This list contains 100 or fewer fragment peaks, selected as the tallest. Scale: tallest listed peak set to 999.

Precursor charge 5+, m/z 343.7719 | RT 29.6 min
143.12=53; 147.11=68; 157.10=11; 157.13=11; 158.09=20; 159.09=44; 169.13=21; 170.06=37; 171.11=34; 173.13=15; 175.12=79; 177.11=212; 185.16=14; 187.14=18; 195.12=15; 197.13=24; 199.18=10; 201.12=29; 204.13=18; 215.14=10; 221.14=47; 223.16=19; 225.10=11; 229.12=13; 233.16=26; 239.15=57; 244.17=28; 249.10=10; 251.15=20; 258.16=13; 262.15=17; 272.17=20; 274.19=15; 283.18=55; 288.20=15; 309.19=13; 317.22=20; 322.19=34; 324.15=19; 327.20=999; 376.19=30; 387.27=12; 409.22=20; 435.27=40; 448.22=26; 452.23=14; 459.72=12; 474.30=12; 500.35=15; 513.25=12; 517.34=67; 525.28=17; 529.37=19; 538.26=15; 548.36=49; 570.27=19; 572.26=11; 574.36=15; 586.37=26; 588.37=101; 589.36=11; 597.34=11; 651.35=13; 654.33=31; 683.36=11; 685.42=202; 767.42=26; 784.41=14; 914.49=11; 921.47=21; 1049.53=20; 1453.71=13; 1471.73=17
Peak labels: 175.12: y1 +R | 262.15: y2 +S | 376.19: y3 +N | 513.25: y4 +H | 570.27: y5 +G | 683.36: y6 +L | 784.41: y7 +T | 921.47: y8 +H | 1049.53: y10 +GA | 1471.73: y13 +HWV | 158.09: y1-NH3 | 452.23: y8-H2O^2+ | 159.09: immonium W
Best candidate: GWHWVGAHTLGHNSR, 0.90
Molecular formula: C77H107N27O19; Theoretical neutral mass: 1713.8237 Da; Precursor mass error: -0.3 ppm; Matched intensity: 10%; Backbone bonds with an ion: 10 of 14; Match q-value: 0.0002; Protein's organism: Homo sapiens; Observed mass: 1713.823 Da; Residues the ladder does not order: G1-W2, H3-V5, G6-A7

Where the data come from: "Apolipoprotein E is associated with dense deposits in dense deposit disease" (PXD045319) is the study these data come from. Origin (species): Homo sapiens. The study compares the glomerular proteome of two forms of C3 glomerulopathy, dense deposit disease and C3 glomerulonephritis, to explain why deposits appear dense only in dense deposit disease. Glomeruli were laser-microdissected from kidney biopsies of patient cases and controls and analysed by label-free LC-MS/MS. The sample: material: laser-microdissected glomeruli (FFPE kidney biopsy); clinical group: dense deposit disease. The peptides come from proteins digested with trypsin.